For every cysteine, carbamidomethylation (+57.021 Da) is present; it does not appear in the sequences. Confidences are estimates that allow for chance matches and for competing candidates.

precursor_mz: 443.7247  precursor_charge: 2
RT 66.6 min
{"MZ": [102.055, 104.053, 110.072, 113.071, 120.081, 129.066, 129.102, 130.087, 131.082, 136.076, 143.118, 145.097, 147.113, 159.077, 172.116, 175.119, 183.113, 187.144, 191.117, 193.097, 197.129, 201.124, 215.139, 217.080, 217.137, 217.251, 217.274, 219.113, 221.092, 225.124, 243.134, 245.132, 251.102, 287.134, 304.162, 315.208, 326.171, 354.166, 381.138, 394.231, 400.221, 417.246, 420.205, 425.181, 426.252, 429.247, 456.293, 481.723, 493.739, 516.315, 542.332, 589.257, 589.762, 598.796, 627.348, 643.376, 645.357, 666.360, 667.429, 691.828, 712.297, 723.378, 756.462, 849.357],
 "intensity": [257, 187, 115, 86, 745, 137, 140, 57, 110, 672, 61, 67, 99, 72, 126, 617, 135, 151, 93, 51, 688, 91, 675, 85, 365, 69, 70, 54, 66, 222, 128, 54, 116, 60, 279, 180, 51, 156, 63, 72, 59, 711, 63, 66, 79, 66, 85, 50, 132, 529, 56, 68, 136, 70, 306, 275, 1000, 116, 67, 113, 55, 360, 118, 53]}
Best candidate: YGGSFLSR - 90%
Calculated monoisotopic mass: 885.4345 Da | Intensity explained: 22% | Source protein: IQ motif and SEC7 domain-containing protein 2 (IQSEC2, Q5JU85) | Species: Homo sapiens | Stretches of unproven order: G3-S7
Annotated peaks: {"y1 +R": 175.12, "y6": 666.36, "y7 +G": 723.38, "b2 +YG": 221.09, "a2": 193.10, "imm F": 120.08, "imm Y": 136.08}

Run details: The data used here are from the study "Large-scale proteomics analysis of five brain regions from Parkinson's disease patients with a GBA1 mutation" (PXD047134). Sample organism: Homo sapiens. The sample: material: brain tissue; clinical group: idiopathic Parkinson's disease. For digestion, trypsin was used. The measurements used Q Exactive HF as the mass spectrometer and HCD for fragmentation.